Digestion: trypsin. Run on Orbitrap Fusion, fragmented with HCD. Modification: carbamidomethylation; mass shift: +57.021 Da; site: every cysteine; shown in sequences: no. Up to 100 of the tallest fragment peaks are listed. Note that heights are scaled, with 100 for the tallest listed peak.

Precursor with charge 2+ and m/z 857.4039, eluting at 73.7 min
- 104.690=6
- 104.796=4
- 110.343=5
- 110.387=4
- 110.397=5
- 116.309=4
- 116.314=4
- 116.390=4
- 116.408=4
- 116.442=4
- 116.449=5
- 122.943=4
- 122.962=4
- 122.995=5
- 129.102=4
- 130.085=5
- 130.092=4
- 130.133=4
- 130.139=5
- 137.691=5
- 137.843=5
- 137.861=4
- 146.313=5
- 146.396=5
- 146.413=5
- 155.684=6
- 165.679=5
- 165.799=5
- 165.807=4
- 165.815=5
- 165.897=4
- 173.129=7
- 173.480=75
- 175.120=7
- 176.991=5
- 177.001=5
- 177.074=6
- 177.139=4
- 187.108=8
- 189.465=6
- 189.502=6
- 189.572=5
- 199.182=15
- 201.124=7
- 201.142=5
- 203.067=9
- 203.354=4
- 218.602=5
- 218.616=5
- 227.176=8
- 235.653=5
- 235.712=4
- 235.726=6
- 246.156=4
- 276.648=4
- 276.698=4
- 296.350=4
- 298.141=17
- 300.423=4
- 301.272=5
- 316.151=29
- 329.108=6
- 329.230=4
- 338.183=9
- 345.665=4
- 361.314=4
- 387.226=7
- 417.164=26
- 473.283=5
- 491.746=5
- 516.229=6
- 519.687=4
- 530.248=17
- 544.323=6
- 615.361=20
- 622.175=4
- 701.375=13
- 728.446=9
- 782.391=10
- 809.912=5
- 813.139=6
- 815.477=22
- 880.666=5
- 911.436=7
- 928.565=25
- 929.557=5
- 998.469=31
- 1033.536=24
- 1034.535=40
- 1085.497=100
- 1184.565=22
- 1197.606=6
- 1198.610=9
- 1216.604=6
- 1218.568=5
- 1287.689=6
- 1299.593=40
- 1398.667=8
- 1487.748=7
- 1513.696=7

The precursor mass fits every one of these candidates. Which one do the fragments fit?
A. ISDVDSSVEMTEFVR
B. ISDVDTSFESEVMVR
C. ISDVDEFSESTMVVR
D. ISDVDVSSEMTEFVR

Which one? D, ISDVDVSSEMTEFVR.

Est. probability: 99%
Labelled peaks: y9 1085.50 | y11 1299.59 | y8 998.47 | b3 316.15 | internal SDVD 417.16 | y10 1184.57 | b3-H2O 298.14 | b5 530.25 | y6 782.39 | y12 1398.67 | y7 911.44 | y13 1513.70 | y1 175.12 | b2 201.12 | a2 173.13